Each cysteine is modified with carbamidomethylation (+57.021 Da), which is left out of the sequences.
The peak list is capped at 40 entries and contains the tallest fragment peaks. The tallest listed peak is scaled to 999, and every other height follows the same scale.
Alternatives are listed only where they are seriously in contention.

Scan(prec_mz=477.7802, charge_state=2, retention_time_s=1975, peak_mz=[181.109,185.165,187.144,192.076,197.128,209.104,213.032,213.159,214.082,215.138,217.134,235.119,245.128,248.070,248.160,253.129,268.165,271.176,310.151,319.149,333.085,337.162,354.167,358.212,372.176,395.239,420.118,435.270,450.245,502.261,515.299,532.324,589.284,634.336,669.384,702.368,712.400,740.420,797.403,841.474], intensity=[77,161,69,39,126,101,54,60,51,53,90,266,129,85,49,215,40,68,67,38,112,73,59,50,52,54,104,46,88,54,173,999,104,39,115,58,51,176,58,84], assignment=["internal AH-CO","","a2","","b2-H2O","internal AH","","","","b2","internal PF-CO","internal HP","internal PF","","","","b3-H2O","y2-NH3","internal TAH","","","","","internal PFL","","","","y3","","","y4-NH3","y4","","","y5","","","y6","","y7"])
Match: LTAHPFLR
Match confidence: 99%
Chemical formula: C45H71N13O10
Intensity explained: 62%
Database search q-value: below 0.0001
From protein: Uncharacterized protein (LMXM_05_0260, E9AKD1)
Protein's organism: Leishmania mexicana
Measured neutral mass: 953.546 Da

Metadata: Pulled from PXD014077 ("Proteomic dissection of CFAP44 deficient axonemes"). The sample was prepared from Leishmania mexicana MHOM/GT/2001/U1103. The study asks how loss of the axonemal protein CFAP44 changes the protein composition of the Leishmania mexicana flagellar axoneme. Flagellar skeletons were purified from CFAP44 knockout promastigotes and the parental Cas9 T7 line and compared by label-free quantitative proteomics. Sample conditions: strain: MHOM/GT/2001/U1103 Cas9 T7; material: flagellar skeletons (axonemes) of promastigotes; genotype: parental (Cas9 T7); extract: detergent- and salt-insoluble flagellar skeleton fraction. Digest: trypsin. Note that the data were acquired on Q Exactive with HCD fragmentation.